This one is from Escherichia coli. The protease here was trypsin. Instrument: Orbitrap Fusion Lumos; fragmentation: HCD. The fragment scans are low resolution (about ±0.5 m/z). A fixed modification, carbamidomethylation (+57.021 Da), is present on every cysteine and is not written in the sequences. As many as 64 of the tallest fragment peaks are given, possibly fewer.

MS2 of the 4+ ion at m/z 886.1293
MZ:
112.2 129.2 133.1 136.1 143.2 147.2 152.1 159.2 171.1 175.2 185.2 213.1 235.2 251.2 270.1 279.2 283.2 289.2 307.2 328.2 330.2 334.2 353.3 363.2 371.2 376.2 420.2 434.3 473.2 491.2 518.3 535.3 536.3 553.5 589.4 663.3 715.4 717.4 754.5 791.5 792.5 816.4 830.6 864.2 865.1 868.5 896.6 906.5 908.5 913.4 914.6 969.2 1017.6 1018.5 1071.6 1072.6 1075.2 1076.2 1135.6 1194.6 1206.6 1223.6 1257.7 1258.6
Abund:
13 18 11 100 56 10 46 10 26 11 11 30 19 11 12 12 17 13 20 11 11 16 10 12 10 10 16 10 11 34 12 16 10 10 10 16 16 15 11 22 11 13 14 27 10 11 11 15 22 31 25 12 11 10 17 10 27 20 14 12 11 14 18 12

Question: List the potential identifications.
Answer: AVYFPHQASNYDPDYDYECATQDGAKDLCK (high, 99%)

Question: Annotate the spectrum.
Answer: y1-H2O = 129.2; Imm-Y = 136.1; a2 = 143.2; y1 = 147.2; b2 = 171.1; y2-H2O = 289.2; y2 = 307.2; b3 = 334.2; y3 = 420.2; y4 = 535.3; y5 = 663.3; b6 = 715.4; y6-NH3 = 717.4; y7 = 791.5; y7 isotope = 792.5; b8-H2O = 896.6; y8 = 906.5; y16++ = 969.2; y17-H2O++ or y9-NH3 = 1017.6; y18++ = 1075.2; y10 = 1135.6; y11 = 1206.6

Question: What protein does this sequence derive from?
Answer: Outer membrane protein assembly factor BamA (bamA, P0A942), residues 672 to 701.

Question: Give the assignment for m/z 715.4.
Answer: The peak at m/z 715.4 comes from b6, that is, the first 6 residues (AVYFPH), charge 1+.

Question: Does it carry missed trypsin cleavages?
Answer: Count: 1. Location: after K26.